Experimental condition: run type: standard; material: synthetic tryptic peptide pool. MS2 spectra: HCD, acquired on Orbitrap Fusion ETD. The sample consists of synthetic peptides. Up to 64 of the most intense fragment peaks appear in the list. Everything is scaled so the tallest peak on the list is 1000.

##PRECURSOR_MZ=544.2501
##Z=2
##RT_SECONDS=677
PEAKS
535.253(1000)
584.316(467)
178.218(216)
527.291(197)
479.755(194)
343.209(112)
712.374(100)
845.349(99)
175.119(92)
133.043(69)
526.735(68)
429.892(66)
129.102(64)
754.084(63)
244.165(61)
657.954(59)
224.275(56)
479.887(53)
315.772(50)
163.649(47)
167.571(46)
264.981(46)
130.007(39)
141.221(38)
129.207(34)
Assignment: QSC(+57.02)QGPSPAR (prob. 0.99)
Formula: C42H70N16O16S | Intensity explained: 31% | Bond coverage: 5 of 9 | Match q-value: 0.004 | Residues whose order the peaks leave open: Q1-C3, P6-S7, P8-A9
Interpreted peaks: {"175.119": "y1", "343.209": "y3", "527.291": "y5", "584.316": "y6", "712.374": "y7", "133.043": "Imm-C(cam)"}